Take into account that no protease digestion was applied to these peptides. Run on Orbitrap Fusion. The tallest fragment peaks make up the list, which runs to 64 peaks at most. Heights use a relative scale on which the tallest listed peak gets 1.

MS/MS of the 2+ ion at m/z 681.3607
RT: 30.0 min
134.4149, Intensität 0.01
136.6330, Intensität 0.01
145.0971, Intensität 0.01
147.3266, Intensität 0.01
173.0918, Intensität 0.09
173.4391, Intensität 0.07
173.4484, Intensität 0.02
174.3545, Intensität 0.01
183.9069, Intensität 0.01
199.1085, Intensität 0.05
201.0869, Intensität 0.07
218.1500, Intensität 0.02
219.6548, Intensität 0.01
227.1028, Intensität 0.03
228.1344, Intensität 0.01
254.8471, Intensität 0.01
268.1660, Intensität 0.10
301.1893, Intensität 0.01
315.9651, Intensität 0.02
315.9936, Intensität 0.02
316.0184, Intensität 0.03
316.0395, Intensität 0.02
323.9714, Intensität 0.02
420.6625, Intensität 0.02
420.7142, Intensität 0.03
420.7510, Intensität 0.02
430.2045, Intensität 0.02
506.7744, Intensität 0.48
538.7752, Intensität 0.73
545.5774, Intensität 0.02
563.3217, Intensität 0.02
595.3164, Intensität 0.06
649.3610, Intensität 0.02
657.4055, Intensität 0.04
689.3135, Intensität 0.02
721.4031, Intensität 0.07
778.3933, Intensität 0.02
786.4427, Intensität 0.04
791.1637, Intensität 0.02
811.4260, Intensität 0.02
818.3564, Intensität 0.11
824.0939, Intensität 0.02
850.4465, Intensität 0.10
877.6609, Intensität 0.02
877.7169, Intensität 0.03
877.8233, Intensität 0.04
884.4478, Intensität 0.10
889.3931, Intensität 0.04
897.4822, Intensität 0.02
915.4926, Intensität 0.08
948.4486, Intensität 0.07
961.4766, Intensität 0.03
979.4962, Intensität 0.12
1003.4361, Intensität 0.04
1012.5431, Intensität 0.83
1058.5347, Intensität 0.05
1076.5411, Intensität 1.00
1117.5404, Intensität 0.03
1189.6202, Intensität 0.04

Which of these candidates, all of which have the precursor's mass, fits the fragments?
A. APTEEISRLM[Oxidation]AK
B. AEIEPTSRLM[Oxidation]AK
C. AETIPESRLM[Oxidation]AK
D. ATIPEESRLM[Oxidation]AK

D, sequence ATIPEESRLM[Oxidation]AK.

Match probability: 99%
Ion assignments:
| m/z | ion |
|---|---|
| 145.0971 | a2 |
| 173.0918 | b2 |
| 199.1085 | internal-PE-CO |
| 218.1500 | y2 |
| 227.1028 | internal-PE |
| 268.1660 | b3-H2O |
| 301.1893 | y3-CH4SO |
| 506.7744 | y9-CH4SO^2+ |
| 538.7752 | y9^2+ |
| 595.3164 | y10^2+ |
| 649.3610 | prec-CH4SO^2+ |
| 657.4055 | y6-CH4SO |
| 721.4031 | y6 |
| 786.4427 | y7-CH4SO |
| 850.4465 | y7 |
| 884.4478 | b8 |
| 915.4926 | y8-CH4SO |
| 961.4766 | y8-H2O |
| 979.4962 | y8 |
| 1012.5431 | y9-CH4SO |
| 1058.5347 | y9-H2O |
| 1076.5411 | y9 |
| 1189.6202 | y10 |